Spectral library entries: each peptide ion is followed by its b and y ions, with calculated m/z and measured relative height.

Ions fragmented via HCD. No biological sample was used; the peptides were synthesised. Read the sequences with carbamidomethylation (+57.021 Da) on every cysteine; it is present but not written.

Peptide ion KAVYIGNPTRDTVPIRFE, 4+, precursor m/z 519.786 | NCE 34
```text
[661.367, 100] y5
[331.187, 61] y5++
[665.859, 43] y11++
[658.852, 37] b12++
[462.271, 23] b4
[564.314, 17] y4
[608.328, 11] b11++
[632.377, 11] b6
[575.355, 10] b5
[751.392, 9] y13++
[451.230, 9] y3
[148.060, 8] y1
[299.208, 7] b3
[722.881, 6] y12++
[708.386, 4] b13++
[617.333, 4] y10++
[746.420, 3] b7
[200.139, 3] b2
[316.692, 2] b6++
[295.129, 2] y2
[444.242, 1] y11+++
[626.335, 1] y16+++
[550.814, 1] b10++
[889.465, 1] y15++
[566.809, 1] y9++
[593.313, 1] y15+++
[288.181, 1] b5++
[760.435, 1] y6
[861.483, 1] y7
[976.510, 1] y8
[807.934, 1] y14++
[226.119, 1] y3++
```

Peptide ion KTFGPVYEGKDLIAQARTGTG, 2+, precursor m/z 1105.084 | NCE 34
```text
[987.558, 100] y10
[761.390, 90] y8
[1287.702, 86] y13
[1102.585, 53] y11
[916.979, 46] y18++
[874.474, 44] y9
[1416.744, 40] y14
[888.468, 36] y17++
[690.353, 35] y7
[990.513, 32] y19++
[562.294, 31] y6
[491.257, 29] y5
[1041.037, 28] y20++
[630.361, 23] b6
[1230.680, 22] y12
[790.407, 21] y15++
[434.240, 18] b4
[922.467, 15] b8
[1107.583, 11] b10
[1579.807, 11] y15
[793.424, 11] b7
[1222.610, 9] b11
[377.218, 8] b3
```

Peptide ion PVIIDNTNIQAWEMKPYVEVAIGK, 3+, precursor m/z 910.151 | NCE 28
```text
[197.128, 100] b2
[310.213, 74] b3
[1153.578, 46] y20++
[1266.662, 42] y22++
[1210.120, 42] y21++
[975.551, 37] y9
[204.134, 20] y2
[1096.064, 17] y19++
[423.297, 14] b4
[388.255, 12] y4
[1039.043, 12] y18++
[317.218, 11] y3
[931.498, 11] y16++
[538.324, 11] b5
[988.519, 11] y17++
[1103.646, 9] y10
[1179.637, 8] b11
[1121.564, 8] b19++
[1234.686, 8] y11
[867.457, 8] b8
[1549.808, 7] y13
[147.113, 6] y1
[487.324, 6] y5
[1108.600, 6] b10
[810.926, 6] y14++
[682.368, 6] y12++
[1316.196, 5] y23++
[874.956, 5] y15++
[775.408, 4] y13++
[652.366, 3] b6
[617.847, 3] y11++
```

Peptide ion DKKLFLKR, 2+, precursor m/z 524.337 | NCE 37
```text
[676.450, 100] y5
[804.545, 63] y6
[563.366, 57] y4
[175.119, 41] y1
[466.824, 30] y7++
[402.776, 19] y6++
[244.129, 17] b2
[416.298, 13] y3
[485.308, 10] b4
[372.224, 7] b3
[303.214, 6] y2
[745.461, 3] b6
[632.377, 3] b5
[282.187, 1] y4++
```